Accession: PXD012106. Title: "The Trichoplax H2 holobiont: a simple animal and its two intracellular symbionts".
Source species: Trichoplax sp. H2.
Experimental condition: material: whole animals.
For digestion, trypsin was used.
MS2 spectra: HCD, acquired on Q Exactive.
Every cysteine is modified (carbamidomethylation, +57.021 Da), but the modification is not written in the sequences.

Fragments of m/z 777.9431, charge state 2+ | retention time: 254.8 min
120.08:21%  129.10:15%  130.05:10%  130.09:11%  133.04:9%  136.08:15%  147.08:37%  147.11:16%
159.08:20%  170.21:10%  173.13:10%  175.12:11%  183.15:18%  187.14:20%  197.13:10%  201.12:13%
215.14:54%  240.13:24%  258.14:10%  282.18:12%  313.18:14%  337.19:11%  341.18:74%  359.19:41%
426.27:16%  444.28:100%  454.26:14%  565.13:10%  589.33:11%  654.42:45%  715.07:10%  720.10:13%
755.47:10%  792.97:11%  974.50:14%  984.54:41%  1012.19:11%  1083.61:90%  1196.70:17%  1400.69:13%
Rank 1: GSLTIVNDTPLPSLK 99%
Modifications: none; Intensity explained: 69%; Bond coverage: 8 of 14; Protein match: Enoyl reductase (ER) domain-containing protein (TRIADDRAFT_23019, B3RR52); Protein positions: 10-24; Neutral mass: 1553.872 Da
Peak identities: 147.11 y1+, 444.28 y4+, 654.42 y6+, 755.47 y7+, 984.54 y9+, 1083.61 y10+, 1196.70 y11+, 258.14 b3+, 359.19 b4+, 129.10 y1-H2O+, 130.09 y1-NH3+, 426.27 y4-H2O+, 240.13 b3-H2O+, 341.18 b4-H2O+, 454.26 b5-H2O+, 173.13 SL-CO internal, 187.14 LT-CO internal, 197.13 LT-H2O internal, 201.12 SL internal, 215.14 LT internal